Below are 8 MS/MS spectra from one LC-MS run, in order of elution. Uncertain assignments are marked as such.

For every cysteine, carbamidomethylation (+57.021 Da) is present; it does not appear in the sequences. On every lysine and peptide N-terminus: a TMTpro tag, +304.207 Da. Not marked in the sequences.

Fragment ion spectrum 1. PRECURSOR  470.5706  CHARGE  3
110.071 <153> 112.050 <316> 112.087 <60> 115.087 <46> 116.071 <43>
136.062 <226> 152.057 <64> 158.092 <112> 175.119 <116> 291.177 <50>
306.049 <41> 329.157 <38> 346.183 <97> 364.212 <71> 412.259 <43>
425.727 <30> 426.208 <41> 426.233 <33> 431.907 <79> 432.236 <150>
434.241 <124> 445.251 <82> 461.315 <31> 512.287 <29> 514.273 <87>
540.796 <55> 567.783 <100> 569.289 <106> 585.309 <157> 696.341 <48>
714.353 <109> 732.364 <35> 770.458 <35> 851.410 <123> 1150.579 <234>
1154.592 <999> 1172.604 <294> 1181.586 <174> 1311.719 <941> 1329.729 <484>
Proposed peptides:
1) RHEAS(+79.97)VGGGR: 99%
Matched intensity: 25% | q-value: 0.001
Peak annotations:
110.071 <153>(imm(H)) 112.050 <316>(none) 112.087 <60>(imm(R-NH3)) 115.087 <46>(none) 116.071 <43>(none)
136.062 <226>(none) 152.057 <64>(none) 158.092 <112>(y1-NH3) 175.119 <116>(y1) 291.177 <50>(b2-NH3^2)
306.049 <41>(none) 329.157 <38>(y4-NH3) 346.183 <97>(y4) 364.212 <71>(b3^2) 412.259 <43>(none)
425.727 <30>(none) 426.208 <41>(y9-H3PO4^2) 426.233 <33>(none) 431.907 <79>(none) 432.236 <150>(none)
434.241 <124>(b5-H3PO4^2) 445.251 <82>(y5) 461.315 <31>(b1) 512.287 <29>(b7-H3PO4^2) 514.273 <87>(y6-H3PO4)
540.796 <55>(b8-H3PO4^2) 567.783 <100>(none) 569.289 <106>(none) 585.309 <157>(y7-H3PO4) 696.341 <48>(none)
714.353 <109>(y8-H3PO4) 732.364 <35>(none) 770.458 <35>(none) 851.410 <123>(y9-H3PO4) 1150.579 <234>(none)
1154.592 <999>(none) 1172.604 <294>(none) 1181.586 <174>(none) 1311.719 <941>(none) 1329.729 <484>(none)

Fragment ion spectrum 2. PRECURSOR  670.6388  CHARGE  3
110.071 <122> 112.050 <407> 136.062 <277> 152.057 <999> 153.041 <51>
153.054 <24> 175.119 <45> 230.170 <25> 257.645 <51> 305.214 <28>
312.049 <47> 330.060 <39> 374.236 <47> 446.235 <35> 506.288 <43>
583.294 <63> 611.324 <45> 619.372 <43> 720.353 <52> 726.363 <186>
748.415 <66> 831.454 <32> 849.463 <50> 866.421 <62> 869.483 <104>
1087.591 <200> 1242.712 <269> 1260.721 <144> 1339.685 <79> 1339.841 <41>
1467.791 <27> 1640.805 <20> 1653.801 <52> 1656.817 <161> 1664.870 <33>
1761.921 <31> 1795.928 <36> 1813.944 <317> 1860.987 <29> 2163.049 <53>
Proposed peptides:
1) NSLETVGT(+79.97)PDS(+79.97)GRGR: 90%
Matched intensity: 12% | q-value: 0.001
Peak annotations:
110.071 <122>(none) 112.050 <407>(none) 136.062 <277>(none) 152.057 <999>(none) 153.041 <51>(none)
153.054 <24>(none) 175.119 <45>(y1) 230.170 <25>(none) 257.645 <51>(y5-H3PO4^2) 305.214 <28>(intact tag)
312.049 <47>(none) 330.060 <39>(none) 374.236 <47>(none) 446.235 <35>(none) 506.288 <43>(b2)
583.294 <63>(none) 611.324 <45>(none) 619.372 <43>(b3) 720.353 <52>(none) 726.363 <186>(y7-H3PO4)
748.415 <66>(b4) 831.454 <32>(b5-H2O) 849.463 <50>(b5) 866.421 <62>(none) 869.483 <104>(none)
1087.591 <200>(none) 1242.712 <269>(none) 1260.721 <144>(none) 1339.685 <79>(none) 1339.841 <41>(none)
1467.791 <27>(none) 1640.805 <20>(none) 1653.801 <52>(none) 1656.817 <161>(none) 1664.870 <33>(none)
1761.921 <31>(none) 1795.928 <36>(none) 1813.944 <317>(none) 1860.987 <29>(none) 2163.049 <53>(none)

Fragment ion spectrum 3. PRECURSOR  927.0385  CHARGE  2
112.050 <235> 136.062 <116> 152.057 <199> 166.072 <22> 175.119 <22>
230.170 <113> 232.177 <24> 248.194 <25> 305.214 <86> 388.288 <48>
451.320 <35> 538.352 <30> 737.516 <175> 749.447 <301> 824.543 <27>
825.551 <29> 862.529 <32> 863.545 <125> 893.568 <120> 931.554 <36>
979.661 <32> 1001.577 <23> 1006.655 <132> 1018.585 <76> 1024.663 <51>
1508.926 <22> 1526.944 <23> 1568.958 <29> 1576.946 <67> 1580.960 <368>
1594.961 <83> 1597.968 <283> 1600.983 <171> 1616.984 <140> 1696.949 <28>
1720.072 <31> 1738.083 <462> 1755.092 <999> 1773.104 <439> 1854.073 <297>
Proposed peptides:
1) KSS(+79.97)LPNSK: 98%
Matched intensity: 19% | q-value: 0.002
Peak annotations:
112.050 <235>(none) 136.062 <116>(none) 152.057 <199>(none) 166.072 <22>(none) 175.119 <22>(none)
230.170 <113>(none) 232.177 <24>(none) 248.194 <25>(none) 305.214 <86>(intact tag) 388.288 <48>(none)
451.320 <35>(y1) 538.352 <30>(y2) 737.516 <175>(b1) 749.447 <301>(y4) 824.543 <27>(b2)
825.551 <29>(none) 862.529 <32>(y5) 863.545 <125>(none) 893.568 <120>(b3-H3PO4) 931.554 <36>(y6-H3PO4)
979.661 <32>(none) 1001.577 <23>(none) 1006.655 <132>(b4-H3PO4) 1018.585 <76>(y7-H3PO4) 1024.663 <51>(none)
1508.926 <22>(none) 1526.944 <23>(none) 1568.958 <29>(none) 1576.946 <67>(none) 1580.960 <368>(none)
1594.961 <83>(none) 1597.968 <283>(none) 1600.983 <171>(none) 1616.984 <140>(none) 1696.949 <28>(none)
1720.072 <31>(none) 1738.083 <462>(none) 1755.092 <999>(none) 1773.104 <439>(none) 1854.073 <297>(none)

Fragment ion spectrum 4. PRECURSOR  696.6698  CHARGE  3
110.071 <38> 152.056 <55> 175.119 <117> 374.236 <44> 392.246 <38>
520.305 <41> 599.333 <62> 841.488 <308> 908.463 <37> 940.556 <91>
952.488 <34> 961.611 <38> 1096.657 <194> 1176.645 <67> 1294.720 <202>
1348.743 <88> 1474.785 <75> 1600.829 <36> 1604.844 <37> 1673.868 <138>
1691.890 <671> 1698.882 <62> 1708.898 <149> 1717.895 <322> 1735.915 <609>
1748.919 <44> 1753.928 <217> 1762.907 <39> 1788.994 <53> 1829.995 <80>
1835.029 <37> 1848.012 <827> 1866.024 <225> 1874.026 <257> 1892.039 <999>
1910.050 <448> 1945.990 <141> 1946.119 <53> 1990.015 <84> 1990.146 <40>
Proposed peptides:
1) ST(+79.97)S(+79.97)HDRVPQSIQIR: 50%
2) S(+79.97)TS(+79.97)HDRVPQSIQIR: 25%
3) S(+79.97)T(+79.97)SHDRVPQSIQIR: 10%
Localization is not certain.
Peak annotations (top candidate):
110.071 <38>(imm(H)) 152.056 <55>(none) 175.119 <117>(y1) 374.236 <44>(none) 392.246 <38>(b1)
520.305 <41>(none) 599.333 <62>(none) 841.488 <308>(y7) 908.463 <37>(b13-H3PO4^2) 940.556 <91>(y8)
952.488 <34>(none) 961.611 <38>(none) 1096.657 <194>(y9) 1176.645 <67>(none) 1294.720 <202>(none)
1348.743 <88>(y11) 1474.785 <75>(none) 1600.829 <36>(none) 1604.844 <37>(none) 1673.868 <138>(none)
1691.890 <671>(none) 1698.882 <62>(none) 1708.898 <149>(none) 1717.895 <322>(none) 1735.915 <609>(none)
1748.919 <44>(none) 1753.928 <217>(none) 1762.907 <39>(none) 1788.994 <53>(none) 1829.995 <80>(none)
1835.029 <37>(none) 1848.012 <827>(none) 1866.024 <225>(none) 1874.026 <257>(none) 1892.039 <999>(none)
1910.050 <448>(none) 1945.990 <141>(none) 1946.119 <53>(none) 1990.015 <84>(none) 1990.146 <40>(none)

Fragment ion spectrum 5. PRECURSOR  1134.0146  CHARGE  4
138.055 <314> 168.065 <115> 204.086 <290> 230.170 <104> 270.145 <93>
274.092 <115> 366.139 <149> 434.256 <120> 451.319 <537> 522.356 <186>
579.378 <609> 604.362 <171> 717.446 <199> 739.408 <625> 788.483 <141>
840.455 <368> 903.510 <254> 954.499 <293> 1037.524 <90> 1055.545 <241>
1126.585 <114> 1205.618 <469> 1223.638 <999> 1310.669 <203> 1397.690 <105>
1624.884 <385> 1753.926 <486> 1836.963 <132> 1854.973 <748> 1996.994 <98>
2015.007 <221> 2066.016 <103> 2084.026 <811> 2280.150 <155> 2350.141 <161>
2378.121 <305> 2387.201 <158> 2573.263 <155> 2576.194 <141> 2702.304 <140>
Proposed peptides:
1) EGILADCEKETCS(+79.97)PVS(+79.97)EGEEFSSPATNTCGAK: 65%
2) EGILADCEKETCS(+79.97)PVSEGEEFS(+79.97)SPATNTCGAK: 15%
3) EGILADCEKETCS(+79.97)PVSEGEEFSS(+79.97)PATNTCGAK: 10%
Localization is not certain.
Peak annotations (top candidate):
138.055 <314>(none) 168.065 <115>(none) 204.086 <290>(none) 230.170 <104>(none) 270.145 <93>(internal PAT)
274.092 <115>(none) 366.139 <149>(none) 434.256 <120>(b1) 451.319 <537>(y1) 522.356 <186>(y2)
579.378 <609>(y3) 604.362 <171>(b3) 717.446 <199>(b4) 739.408 <625>(y4) 788.483 <141>(b5)
840.455 <368>(y5) 903.510 <254>(b6) 954.499 <293>(y6) 1037.524 <90>(none) 1055.545 <241>(y7)
1126.585 <114>(y8) 1205.618 <469>(y9-H2O) 1223.638 <999>(y9) 1310.669 <203>(y10) 1397.690 <105>(y11)
1624.884 <385>(b9) 1753.926 <486>(b10) 1836.963 <132>(b11-H2O) 1854.973 <748>(b11) 1996.994 <98>(b12-H2O)
2015.007 <221>(b12) 2066.016 <103>(none) 2084.026 <811>(b13-H3PO4) 2280.150 <155>(b15-H3PO4) 2350.141 <161>(a15)
2378.121 <305>(b15) 2387.201 <158>(none) 2573.263 <155>(none) 2576.194 <141>(b17-H3PO4) 2702.304 <140>(none)

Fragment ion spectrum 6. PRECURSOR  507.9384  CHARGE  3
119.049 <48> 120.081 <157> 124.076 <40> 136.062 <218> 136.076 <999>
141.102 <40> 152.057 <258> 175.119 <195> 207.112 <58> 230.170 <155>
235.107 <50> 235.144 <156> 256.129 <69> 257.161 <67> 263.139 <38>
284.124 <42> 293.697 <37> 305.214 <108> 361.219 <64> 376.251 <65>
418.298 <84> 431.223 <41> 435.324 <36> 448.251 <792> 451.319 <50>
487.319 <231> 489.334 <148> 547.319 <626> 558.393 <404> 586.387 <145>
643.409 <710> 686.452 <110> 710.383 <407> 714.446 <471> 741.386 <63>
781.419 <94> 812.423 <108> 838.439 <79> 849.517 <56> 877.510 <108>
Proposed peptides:
1) LS(+79.97)VGAYVSSVR: 99%
Matched intensity: 75% | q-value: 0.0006
Peak annotations:
119.049 <48>(none) 120.081 <157>(none) 124.076 <40>(none) 136.062 <218>(none) 136.076 <999>(imm(Y))
141.102 <40>(none) 152.057 <258>(none) 175.119 <195>(y1) 207.112 <58>(internal AY-CO) 230.170 <155>(none)
235.107 <50>(internal AY) 235.144 <156>(internal YV-CO) 256.129 <69>(none) 257.161 <67>(y2-NH3) 263.139 <38>(internal YV)
284.124 <42>(none) 293.697 <37>(none) 305.214 <108>(intact tag) 361.219 <64>(y3) 376.251 <65>(none)
418.298 <84>(b1) 431.223 <41>(y4-NH3) 435.324 <36>(none) 448.251 <792>(y4) 451.319 <50>(none)
487.319 <231>(b2-H3PO4) 489.334 <148>(none) 547.319 <626>(y5) 558.393 <404>(none) 586.387 <145>(b3-H3PO4)
643.409 <710>(b4-H3PO4) 686.452 <110>(none) 710.383 <407>(y6) 714.446 <471>(b5-H3PO4) 741.386 <63>(b4)
781.419 <94>(y7) 812.423 <108>(b5) 838.439 <79>(y8) 849.517 <56>(none) 877.510 <108>(b6-H3PO4)

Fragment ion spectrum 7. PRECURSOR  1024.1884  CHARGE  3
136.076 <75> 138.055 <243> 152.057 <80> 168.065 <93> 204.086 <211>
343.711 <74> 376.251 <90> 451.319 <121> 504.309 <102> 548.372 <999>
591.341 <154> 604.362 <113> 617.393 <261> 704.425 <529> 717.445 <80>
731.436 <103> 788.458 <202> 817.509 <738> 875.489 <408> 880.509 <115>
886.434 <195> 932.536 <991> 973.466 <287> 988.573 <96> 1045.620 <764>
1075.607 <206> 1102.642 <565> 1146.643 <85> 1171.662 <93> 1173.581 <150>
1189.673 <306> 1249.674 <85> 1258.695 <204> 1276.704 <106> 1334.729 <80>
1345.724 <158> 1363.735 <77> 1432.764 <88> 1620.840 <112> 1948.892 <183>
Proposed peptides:
1) AQSLIDLGSSSSTSSTASLSGNS(+79.97)PK: 99%
Matched intensity: 86% | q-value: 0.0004
Peak annotations:
136.076 <75>(none) 138.055 <243>(none) 152.057 <80>(none) 168.065 <93>(none) 204.086 <211>(none)
343.711 <74>(none) 376.251 <90>(b1) 451.319 <121>(y1) 504.309 <102>(b2) 548.372 <999>(y2)
591.341 <154>(b3) 604.362 <113>(none) 617.393 <261>(y3-H3PO4) 704.425 <529>(b4) 717.445 <80>(none)
731.436 <103>(y4-H3PO4) 788.458 <202>(y5-H3PO4) 817.509 <738>(b5) 875.489 <408>(y6-H3PO4) 880.509 <115>(none)
886.434 <195>(y5) 932.536 <991>(b6) 973.466 <287>(y6) 988.573 <96>(y7-H3PO4) 1045.620 <764>(b7)
1075.607 <206>(y8-H3PO4) 1102.642 <565>(b8) 1146.643 <85>(y9-H3PO4) 1171.662 <93>(b9-H2O) 1173.581 <150>(y8)
1189.673 <306>(b9) 1249.674 <85>(none) 1258.695 <204>(b10-H2O) 1276.704 <106>(b10) 1334.729 <80>(y11-H3PO4)
1345.724 <158>(b11-H2O) 1363.735 <77>(b11) 1432.764 <88>(b12-H2O) 1620.840 <112>(b14-H2O) 1948.892 <183>(none)

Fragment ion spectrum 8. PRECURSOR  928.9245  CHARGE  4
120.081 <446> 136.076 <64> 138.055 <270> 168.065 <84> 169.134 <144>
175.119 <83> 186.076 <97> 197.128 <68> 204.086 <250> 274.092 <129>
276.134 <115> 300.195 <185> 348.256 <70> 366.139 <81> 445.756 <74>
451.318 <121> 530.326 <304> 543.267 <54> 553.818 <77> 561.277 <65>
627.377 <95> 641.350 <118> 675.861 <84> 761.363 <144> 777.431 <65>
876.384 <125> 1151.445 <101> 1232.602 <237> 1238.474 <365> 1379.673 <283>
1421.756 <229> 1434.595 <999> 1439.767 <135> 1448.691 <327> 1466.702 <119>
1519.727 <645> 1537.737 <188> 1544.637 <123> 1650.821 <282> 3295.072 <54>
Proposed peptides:
1) GVS(+79.97)PPPS(+79.97)PFFSAILAAFQPVSCDDAEEAWR: 90%
Matched intensity: 58% | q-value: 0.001
Peak annotations:
120.081 <446>(imm(F)) 136.076 <64>(none) 138.055 <270>(none) 168.065 <84>(none) 169.134 <144>(internal PV-CO)
175.119 <83>(y1) 186.076 <97>(none) 197.128 <68>(internal PV) 204.086 <250>(none) 274.092 <129>(none)
276.134 <115>(internal FQ) 300.195 <185>(none) 348.256 <70>(none) 366.139 <81>(none) 445.756 <74>(none)
451.318 <121>(none) 530.326 <304>(b3-H3PO4) 543.267 <54>(y4-H2O) 553.818 <77>(none) 561.277 <65>(y4)
627.377 <95>(b4-H3PO4) 641.350 <118>(none) 675.861 <84>(none) 761.363 <144>(y6) 777.431 <65>(none)
876.384 <125>(y7) 1151.445 <101>(y9) 1232.602 <237>(b9-H3PO4) 1238.474 <365>(y10) 1379.673 <283>(b10-H3PO4)
1421.756 <229>(none) 1434.595 <999>(y12) 1439.767 <135>(none) 1448.691 <327>(none) 1466.702 <119>(b11-H3PO4)
1519.727 <645>(none) 1537.737 <188>(b12-H3PO4) 1544.637 <123>(y13-H2O) 1650.821 <282>(b13-H3PO4) 3295.072 <54>(none)

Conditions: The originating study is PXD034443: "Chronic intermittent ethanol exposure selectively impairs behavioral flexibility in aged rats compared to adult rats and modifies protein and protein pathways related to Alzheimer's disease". The material is from Rattus norvegicus. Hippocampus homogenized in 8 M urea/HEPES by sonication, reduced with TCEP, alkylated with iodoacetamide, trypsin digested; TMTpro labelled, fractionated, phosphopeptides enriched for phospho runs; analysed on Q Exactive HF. Experimental condition: material: hippocampus; time: young adult (8 weeks old at start); extract: phosphopeptide enrichment; tmt mix: ethanol gavage and water gavage rats; fraction: 10. Enzyme: trypsin. The instrument was Q Exactive HF.